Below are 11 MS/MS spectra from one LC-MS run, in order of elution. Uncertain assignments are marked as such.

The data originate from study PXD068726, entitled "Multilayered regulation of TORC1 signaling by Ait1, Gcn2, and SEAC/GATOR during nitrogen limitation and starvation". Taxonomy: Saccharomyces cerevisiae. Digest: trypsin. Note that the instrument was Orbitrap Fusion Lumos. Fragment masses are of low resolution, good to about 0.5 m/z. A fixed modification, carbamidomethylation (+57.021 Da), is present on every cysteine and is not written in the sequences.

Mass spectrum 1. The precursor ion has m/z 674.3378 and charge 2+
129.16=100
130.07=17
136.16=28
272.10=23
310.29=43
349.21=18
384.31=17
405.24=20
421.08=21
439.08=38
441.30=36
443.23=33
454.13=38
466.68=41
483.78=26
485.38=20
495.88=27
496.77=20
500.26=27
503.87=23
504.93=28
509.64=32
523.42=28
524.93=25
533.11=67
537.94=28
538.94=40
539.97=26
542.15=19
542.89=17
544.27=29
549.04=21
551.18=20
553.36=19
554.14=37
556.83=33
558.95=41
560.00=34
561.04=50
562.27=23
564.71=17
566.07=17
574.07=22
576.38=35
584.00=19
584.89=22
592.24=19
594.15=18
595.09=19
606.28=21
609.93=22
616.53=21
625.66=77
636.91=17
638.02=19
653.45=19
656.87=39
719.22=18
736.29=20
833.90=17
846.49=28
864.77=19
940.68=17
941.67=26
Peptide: VS[Phospho]AKKTVDEYK
Assignment confidence: 75%
Alternatives: VSAKKT[Phospho]VDEYK, probability 25%
Same sequence; the site is what is uncertain.
Measured neutral mass: 1346.661 Da
Ion assignments (first sequence):
y1-H2O	129.16
parent-H3PO4(2+)	625.66
y2	310.29
y3	439.08
y4	554.14
imm Y	136.16
y5	653.45
b5	594.15

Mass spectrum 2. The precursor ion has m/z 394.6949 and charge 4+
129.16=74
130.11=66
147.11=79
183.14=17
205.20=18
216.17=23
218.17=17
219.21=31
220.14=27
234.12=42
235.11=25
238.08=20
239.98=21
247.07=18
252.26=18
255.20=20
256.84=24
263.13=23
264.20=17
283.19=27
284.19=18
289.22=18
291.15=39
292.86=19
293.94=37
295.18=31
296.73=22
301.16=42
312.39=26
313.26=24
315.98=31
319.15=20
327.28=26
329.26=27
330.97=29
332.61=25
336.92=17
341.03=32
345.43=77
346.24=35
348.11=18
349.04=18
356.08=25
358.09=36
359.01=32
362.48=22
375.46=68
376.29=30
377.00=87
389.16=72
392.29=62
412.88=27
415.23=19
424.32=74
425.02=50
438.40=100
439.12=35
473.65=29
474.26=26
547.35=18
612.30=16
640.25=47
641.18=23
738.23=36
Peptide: RNS[Phospho]YHHVPLTGSK
Assignment confidence: 85%
Alternatives: RNSY[Phospho]HHVPLTGSK, probability 10%
Same sequence; the site is what is uncertain.
PTMs: phosphorylation on S3; Calculated monoisotopic mass: 1574.7355 Da; Cleavages seen: 7 of 12; Measured neutral mass: 1574.750 Da; Order not shown by the fragments: R1-H5, V7-P8
Ion assignments (first sequence):
b6(2+)	438.40
y1	147.11
a1 or y1-H2O	129.16
b6-H3PO4(2+)	389.16
y4	392.29
b5-H3PO4	640.25
y2	234.12
y3	291.15
b8(3+)	358.09
b5	738.23
b5-H3PO4 M+1	641.18
y2-H2O	216.17
b4-H3PO4(2+)	252.26

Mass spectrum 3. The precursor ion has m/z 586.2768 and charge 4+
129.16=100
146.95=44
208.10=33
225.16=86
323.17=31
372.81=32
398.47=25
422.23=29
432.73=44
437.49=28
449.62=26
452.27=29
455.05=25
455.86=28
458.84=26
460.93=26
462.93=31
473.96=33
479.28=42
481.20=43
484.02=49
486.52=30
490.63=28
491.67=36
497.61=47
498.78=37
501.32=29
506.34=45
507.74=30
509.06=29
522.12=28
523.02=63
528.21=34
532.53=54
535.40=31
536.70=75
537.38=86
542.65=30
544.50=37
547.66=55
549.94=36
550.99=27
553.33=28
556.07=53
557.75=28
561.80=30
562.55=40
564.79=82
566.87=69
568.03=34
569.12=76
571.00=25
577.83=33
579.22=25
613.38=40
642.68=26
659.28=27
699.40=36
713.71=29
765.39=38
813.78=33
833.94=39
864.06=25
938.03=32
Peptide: SHGSPIHNNQLSRGS[Phospho]ATEGANK
Assignment confidence: 30%
Alternatives: SHGSPIHNNQLSRGSAT[Phospho]EGANK, probability 25%; SHGSPIHNNQLS[Phospho]RGSATEGANK, probability 20%; SHGS[Phospho]PIHNNQLSRGSATEGANK, probability 15%
Same sequence; the site is what is uncertain.
Measured neutral mass: 2341.078 Da
Ion assignments (first sequence):
b2	225.16
b10(2+)	536.70
y1	146.95
y15(2+) or b16-H3PO4(2+)	813.78
parent-H3PO4(4+)	561.80
y5-NH3	501.32
b17-H3PO4(2+)	864.06
b6 or y11(2+)	579.22

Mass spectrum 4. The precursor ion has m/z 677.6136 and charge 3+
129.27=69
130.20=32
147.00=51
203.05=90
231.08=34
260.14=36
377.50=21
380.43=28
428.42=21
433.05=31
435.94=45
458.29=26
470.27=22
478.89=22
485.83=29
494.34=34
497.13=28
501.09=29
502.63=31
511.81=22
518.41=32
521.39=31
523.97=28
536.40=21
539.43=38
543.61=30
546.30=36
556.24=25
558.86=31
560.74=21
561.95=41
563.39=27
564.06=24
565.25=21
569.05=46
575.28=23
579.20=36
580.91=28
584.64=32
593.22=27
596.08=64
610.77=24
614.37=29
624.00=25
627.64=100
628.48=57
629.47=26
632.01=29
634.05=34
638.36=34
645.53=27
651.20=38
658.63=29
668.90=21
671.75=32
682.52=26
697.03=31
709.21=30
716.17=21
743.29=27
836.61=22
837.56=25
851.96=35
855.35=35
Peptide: TEGS[Phospho]EQEGENEKDEEIK
Assignment confidence: 95%
Alternatives: T[Phospho]EGSEQEGENEKDEEIK, probability 5%
Same sequence; the site is what is uncertain.
PTMs: phosphorylation on S4; Calculated monoisotopic mass: 2029.8001 Da; Cleavages seen: 5 of 16; Measured neutral mass: 2029.819 Da; Order not shown by the fragments: T1-E2, G3-E7, G8-E9, N10-D13, E14-I16
Ion assignments (first sequence):
a2	203.05
y10(2+)	596.08
y1	147.00
y2 or a3	260.14
b2	231.08
y4	518.41
parent-H2O(3+)	671.75
y8(2+)	502.63
b6-H3PO4	614.37
b7-H3PO4 or y6-H2O	743.29
b15-H3PO4(2+)	837.56

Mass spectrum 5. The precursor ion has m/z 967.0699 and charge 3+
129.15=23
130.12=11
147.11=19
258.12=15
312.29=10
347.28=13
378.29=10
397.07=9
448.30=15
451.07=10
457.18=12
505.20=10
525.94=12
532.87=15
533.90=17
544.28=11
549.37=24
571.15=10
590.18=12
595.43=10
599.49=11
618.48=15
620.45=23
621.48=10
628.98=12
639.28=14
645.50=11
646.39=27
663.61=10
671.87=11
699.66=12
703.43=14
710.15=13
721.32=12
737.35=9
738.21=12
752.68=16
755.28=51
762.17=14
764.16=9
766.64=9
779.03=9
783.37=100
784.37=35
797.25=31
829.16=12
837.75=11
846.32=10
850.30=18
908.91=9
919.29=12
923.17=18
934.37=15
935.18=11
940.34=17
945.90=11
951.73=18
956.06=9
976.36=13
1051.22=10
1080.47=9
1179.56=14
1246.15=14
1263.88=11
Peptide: TRDCLHPS[Phospho]DDENGNQETETATTAEK
Assignment confidence: 98%
PTMs: phosphorylation on S8; Calculated monoisotopic mass: 2898.1611 Da; Cleavages seen: 12 of 24; Measured neutral mass: 2898.188 Da; Order not shown by the fragments: T1-L5, P7-D10, E11-N14, E16-T17, A23-E24
Ion assignments:
b6	783.37
b6 M+1	784.37
b14-H3PO4(2+)	797.25
b5	646.39
y5	549.37
y6	620.45
y1-H2O	129.15
y1	147.11
y8	850.30
y4	448.30
b9-H3PO4(2+)	532.87
b2 or y2-H2O	258.12
b10-H3PO4	1179.56
b10(2+)	639.28
y7-H2O	703.43
b17-H3PO4(2+)	976.36
y3	347.28
y7	721.32
b10-H3PO4(2+)	590.18
y22(2+) or b23-H3PO4(2+)	1263.88
y6 M+1	621.48
b14(2+)	846.32
y10	1080.47

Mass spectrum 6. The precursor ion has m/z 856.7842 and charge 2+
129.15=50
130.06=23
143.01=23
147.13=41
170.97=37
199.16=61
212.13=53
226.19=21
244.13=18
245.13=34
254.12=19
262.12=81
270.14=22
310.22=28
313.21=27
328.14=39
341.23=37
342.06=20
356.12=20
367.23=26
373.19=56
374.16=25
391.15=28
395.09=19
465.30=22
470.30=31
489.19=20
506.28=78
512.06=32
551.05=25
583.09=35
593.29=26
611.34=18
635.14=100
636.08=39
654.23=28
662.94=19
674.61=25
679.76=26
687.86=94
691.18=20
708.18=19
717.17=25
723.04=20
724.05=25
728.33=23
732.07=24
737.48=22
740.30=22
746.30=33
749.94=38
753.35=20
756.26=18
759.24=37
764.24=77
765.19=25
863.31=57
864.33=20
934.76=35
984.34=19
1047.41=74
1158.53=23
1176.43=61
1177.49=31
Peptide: AAS[Phospho]EES[Phospho]DVEEDEDK
Assignment confidence: 99%
PTMs: phosphorylation on S3 and phosphorylation on S6; Calculated monoisotopic mass: 1711.5387 Da; Cleavages seen: 8 of 13; Measured neutral mass: 1711.554 Da; Order not shown by the fragments: S3-D7
Ion assignments:
y5	635.14
y2	262.12
y4	506.28
y6	764.24
y9-H3PO4	1047.41
y10-H3PO4	1176.43
y7	863.31
b3-H3PO4	212.13
y1-H2O	129.15
y1	147.13
y5 M+1	636.08
b4-H3PO4	341.23
b5-H3PO4	470.30
y10-H3PO4 M+1	1177.49
y3	391.15
y6 M+1	765.19
b6-H2O	717.17
b2	143.01
y7 M+1	864.33
y4-NH3	489.19
y2-H2O	244.13

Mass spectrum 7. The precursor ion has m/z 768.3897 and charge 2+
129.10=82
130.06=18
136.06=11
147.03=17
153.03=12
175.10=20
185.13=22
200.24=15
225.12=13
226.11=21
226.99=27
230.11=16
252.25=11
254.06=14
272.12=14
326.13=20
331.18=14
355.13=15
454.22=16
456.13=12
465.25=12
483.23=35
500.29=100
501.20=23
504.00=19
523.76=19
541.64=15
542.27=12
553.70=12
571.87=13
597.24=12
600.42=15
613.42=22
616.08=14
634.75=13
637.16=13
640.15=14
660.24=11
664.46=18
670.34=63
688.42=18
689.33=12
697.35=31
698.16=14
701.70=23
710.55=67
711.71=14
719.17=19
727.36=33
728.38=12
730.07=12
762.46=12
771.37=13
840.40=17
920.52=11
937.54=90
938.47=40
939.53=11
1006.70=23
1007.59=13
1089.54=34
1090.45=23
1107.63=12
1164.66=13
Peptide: KTTTS[Phospho]PINIPGGNR
Assignment confidence: 90%
Alternatives: KTTT[Phospho]SPINIPGGNR, probability 5%
Same sequence; the site is what is uncertain.
PTMs: phosphorylation on S5; Calculated monoisotopic mass: 1534.7505 Da; Cleavages seen: 8 of 13; Measured neutral mass: 1534.765 Da; Order not shown by the fragments: K1-T2, T4-S5, P10-N13
Ion assignments (first sequence):
y5	500.29
y9	937.54
y9 M+1	938.47
y5-NH3	483.23
y7	727.36
y6	613.42
y1	175.10
y8	840.40
b2	230.11
y2-NH3	272.12
b3	331.18
y11-H3PO4	1107.63
y7 M+1	728.38
y9-NH3	920.52

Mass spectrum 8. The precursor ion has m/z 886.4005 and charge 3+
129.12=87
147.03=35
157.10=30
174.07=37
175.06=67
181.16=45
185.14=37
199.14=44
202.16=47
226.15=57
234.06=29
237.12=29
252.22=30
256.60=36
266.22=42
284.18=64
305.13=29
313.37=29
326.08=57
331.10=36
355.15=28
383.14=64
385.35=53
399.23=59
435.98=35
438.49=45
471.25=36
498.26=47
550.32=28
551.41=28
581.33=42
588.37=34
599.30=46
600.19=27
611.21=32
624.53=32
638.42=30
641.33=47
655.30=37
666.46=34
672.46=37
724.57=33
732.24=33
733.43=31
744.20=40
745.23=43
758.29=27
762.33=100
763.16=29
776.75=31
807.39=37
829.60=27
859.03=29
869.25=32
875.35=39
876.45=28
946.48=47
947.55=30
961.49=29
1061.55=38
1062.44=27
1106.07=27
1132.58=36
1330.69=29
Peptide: NSEDTS[Phospho]IQKDEPTADAIYTDVHK
Assignment confidence: 65%
Alternatives: NSEDT[Phospho]SIQKDEPTADAIYTDVHK, probability 25%; NSEDTSIQKDEPT[Phospho]ADAIYTDVHK, probability 10%
Same sequence; the site is what is uncertain.
Measured neutral mass: 2656.180 Da
Ion assignments (first sequence):
y6	762.33
y1-H2O	129.12
y2	284.18
y3	383.14
y4	498.26
y8	946.48
b2	202.16
y5	599.30
y7	875.35
y9	1061.55
a2	174.07
b15-H3PO4(2+)	807.39
b3	331.10
y10	1132.58
y1	147.03
y16(3+)	611.21
y8 M+1	947.55
y6 M+1	763.16
y12	1330.69
y7 M+1	876.45
y9 M+1	1062.44

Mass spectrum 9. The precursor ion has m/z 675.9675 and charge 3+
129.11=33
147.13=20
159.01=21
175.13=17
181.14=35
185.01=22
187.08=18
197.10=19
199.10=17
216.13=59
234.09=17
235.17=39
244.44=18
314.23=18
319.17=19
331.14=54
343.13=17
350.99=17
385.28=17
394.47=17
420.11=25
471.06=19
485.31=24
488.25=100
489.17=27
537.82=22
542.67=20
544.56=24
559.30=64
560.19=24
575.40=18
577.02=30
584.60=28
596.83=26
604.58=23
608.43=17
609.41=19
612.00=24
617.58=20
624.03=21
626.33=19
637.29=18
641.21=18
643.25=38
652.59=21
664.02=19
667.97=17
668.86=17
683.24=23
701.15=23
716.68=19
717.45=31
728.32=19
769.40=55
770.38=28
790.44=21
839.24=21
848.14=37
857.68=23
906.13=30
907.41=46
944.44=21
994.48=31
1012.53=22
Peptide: SQDFFGPHSSS[Phospho]PIAPSER
Assignment confidence: 75%
Alternatives: SQDFFGPHSS[Phospho]SPIAPSER, probability 10%; SQDFFGPHS[Phospho]SSPIAPSER, probability 10%
Same sequence; the site is what is uncertain.
Measured neutral mass: 2024.881 Da
Ion assignments (first sequence):
y4	488.25
y5	559.30
b2	216.13
y7	769.40
b3	331.14
parent-H3PO4(3+)	643.25
y15(2+)	848.14
y16(2+)	906.13
y7 M+1	770.38
y4 M+1	489.17
y5 M+1	560.19
y10-H3PO4	1012.53
y12-H3PO4(2+) or y11(2+)	624.03
y11-H3PO4(2+)	575.40
b12-H2O(2+)	668.86
y1	175.13
b2-NH3	199.10
y7(2+)	385.28

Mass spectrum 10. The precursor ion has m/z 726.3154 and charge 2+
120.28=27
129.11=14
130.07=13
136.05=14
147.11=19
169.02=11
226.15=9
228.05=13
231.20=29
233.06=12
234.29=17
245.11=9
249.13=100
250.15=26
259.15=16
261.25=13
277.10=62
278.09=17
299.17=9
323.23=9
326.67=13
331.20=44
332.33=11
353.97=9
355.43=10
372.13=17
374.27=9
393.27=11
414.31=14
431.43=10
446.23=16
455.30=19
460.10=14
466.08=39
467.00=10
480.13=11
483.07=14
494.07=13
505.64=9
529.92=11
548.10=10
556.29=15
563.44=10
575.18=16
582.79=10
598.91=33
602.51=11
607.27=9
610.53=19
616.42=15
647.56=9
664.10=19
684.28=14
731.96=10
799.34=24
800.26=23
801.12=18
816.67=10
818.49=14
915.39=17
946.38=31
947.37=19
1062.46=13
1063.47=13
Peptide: EFIFDSNST[Phospho]PSK
Assignment confidence: 85%
Alternatives: EFIFDSNS[Phospho]TPSK, probability 5%; EFIFDS[Phospho]NSTPSK, probability 5%
Same sequence; the site is what is uncertain.
PTMs: phosphorylation on T9; Calculated monoisotopic mass: 1450.6017 Da; Cleavages seen: 6 of 11; Measured neutral mass: 1450.616 Da; Order not shown by the fragments: E1-F2, D5-T9
Ion assignments (first sequence):
a2	249.13
b2	277.10
y3	331.20
y1	147.11
y8	915.39
y2	234.29
b3-H2O	372.13
b2-H2O	259.15
y4-H3PO4	414.31
y1-H2O	129.11
y9	1062.46

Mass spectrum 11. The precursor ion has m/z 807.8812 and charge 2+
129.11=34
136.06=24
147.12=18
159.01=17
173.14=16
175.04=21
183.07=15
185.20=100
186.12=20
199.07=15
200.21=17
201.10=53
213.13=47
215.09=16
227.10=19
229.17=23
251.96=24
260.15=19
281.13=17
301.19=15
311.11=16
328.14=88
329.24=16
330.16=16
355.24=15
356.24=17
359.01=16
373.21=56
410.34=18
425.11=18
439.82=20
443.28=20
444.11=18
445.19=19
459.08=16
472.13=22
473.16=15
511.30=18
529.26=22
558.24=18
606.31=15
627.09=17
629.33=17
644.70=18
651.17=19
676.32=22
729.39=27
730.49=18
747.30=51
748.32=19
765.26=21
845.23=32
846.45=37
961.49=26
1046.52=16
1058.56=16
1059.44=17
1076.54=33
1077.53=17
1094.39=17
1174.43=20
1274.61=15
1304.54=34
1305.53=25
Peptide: LVDIDDVAFSS[Phospho]PTR
Assignment confidence: 80%
Alternatives: LVDIDDVAFS[Phospho]SPTR, probability 20%
Same sequence; the site is what is uncertain.
Measured neutral mass: 1613.748 Da
Ion assignments (first sequence):
a2	185.20
b3	328.14
y3	373.21
y7-H3PO4	747.30
b2	213.13
y8-H3PO4	846.45
y12-H3PO4	1304.54
y10-H3PO4	1076.54
y7	845.23
y9-H3PO4	961.49
y12-H3PO4 M+1	1305.53
y5-H3PO4	529.26
y6-H3PO4	676.32
y1	175.04
y10	1174.43
y7-H3PO4 M+1	748.32
y5	627.09
y9	1059.44
y10-H3PO4 M+1	1077.53